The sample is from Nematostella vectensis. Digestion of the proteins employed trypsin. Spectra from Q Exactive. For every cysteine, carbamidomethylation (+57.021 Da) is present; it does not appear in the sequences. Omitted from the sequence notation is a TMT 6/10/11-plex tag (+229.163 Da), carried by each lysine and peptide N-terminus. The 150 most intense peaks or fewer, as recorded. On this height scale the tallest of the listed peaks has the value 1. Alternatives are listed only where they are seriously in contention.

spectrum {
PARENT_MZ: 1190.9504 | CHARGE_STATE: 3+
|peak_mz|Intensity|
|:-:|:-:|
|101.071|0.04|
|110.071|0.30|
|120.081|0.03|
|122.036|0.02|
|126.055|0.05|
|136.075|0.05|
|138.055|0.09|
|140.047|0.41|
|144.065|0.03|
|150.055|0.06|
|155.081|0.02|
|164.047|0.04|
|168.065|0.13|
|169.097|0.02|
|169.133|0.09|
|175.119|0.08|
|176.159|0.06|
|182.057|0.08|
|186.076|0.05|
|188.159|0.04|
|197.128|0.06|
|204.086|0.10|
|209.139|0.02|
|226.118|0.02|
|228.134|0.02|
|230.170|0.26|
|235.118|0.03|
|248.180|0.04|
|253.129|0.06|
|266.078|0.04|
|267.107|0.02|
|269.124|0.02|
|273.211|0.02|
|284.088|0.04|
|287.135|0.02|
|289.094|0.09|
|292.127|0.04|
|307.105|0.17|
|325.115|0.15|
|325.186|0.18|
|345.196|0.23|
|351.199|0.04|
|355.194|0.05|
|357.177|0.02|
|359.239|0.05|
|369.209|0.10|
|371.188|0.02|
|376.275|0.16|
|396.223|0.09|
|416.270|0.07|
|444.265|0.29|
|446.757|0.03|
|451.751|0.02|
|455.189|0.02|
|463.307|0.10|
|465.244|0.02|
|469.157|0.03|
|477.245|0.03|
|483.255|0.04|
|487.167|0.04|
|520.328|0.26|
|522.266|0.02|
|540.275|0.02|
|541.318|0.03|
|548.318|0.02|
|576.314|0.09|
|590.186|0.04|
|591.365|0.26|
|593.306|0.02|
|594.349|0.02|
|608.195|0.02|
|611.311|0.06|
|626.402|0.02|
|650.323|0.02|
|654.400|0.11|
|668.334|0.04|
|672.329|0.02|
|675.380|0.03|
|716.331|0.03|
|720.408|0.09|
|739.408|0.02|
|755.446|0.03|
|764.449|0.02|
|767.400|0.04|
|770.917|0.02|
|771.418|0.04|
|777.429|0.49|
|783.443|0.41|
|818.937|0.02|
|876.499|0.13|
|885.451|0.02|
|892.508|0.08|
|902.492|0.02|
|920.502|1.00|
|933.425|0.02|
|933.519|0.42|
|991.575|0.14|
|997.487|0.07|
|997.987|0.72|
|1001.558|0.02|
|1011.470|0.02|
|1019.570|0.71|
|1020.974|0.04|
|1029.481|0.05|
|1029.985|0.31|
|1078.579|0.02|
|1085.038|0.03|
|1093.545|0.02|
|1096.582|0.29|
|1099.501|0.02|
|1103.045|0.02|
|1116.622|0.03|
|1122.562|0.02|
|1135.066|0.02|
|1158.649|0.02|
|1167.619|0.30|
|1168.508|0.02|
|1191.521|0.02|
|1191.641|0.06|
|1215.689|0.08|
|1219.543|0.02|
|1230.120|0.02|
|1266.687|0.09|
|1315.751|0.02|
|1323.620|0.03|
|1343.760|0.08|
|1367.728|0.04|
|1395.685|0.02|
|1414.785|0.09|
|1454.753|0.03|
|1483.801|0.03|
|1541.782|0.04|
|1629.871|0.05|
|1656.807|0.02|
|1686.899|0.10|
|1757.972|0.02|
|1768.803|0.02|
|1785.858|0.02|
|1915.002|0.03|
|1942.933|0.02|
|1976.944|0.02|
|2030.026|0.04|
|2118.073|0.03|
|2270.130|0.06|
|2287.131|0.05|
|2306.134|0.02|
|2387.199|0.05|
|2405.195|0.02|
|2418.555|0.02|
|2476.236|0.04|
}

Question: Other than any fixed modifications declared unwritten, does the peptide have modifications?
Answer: Nope.

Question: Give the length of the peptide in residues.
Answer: Peptide length = 32 residues.

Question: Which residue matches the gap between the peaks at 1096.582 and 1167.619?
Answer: Subtraction gives 71.037, which matches the residue mass of alanine (A) (71.037).

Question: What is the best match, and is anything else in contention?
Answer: DVPLEHVPVQASGAGVEDSSTVAYGVGEAGSK - secure, 99%

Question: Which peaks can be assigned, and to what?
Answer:
immonium Q 101.071
immonium H 110.071
immonium Y 136.075
internal VP-CO 169.133
internal VP 197.128
internal VQ 228.134
intact tag 230.170
internal EH 267.107
internal QAS-H2O 269.124
internal QAS 287.135
internal AYG 292.127
internal PVQ 325.186
b1 345.196
internal AGVE 357.177
y1 376.275
internal PVQA 396.223
a2 416.270
b2 444.265
b6-H2O++ 451.751
y2 463.307
internal PLEH 477.245
internal PVQAS 483.255
y3 520.328
y9-NH3++ 540.275
b3 541.318
internal PLEHV 576.314
y4 591.365
a4 626.402
b4 654.400
y5 720.408
a5 755.446
b13-H2O++ 770.917
y6 777.429
b5 783.443
y7 876.499
a6 892.508
b6-H2O 902.492
b6 920.502
y8 933.519
a7 991.575
y19-H2O++ 997.987
b7-H2O 1001.558
b7 1019.570
y9-H2O 1078.579
b20-H2O++ 1093.545
y9 1096.582
b8 1116.622
y10 1167.619
b9 1215.689
y11 1266.687
a10 1315.751
b10 1343.760
y12 1367.728
b11 1414.785
y13 1454.753
b12-H2O 1483.801
b14 1629.871
b15 1686.899
y16 1785.858
b17 1915.002
b18 2030.026
b21-H2O 2287.131
b22-NH3 2387.199

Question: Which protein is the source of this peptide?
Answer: FERM adjacent domain-containing protein (NEMVEDRAFT_v1g171267, A7SJJ2), residues 127 to 158.

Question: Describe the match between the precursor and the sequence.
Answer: That is an error of +1.1 ppm, since the calculated m/z is 1190.9491.

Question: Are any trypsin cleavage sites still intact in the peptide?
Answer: There are none.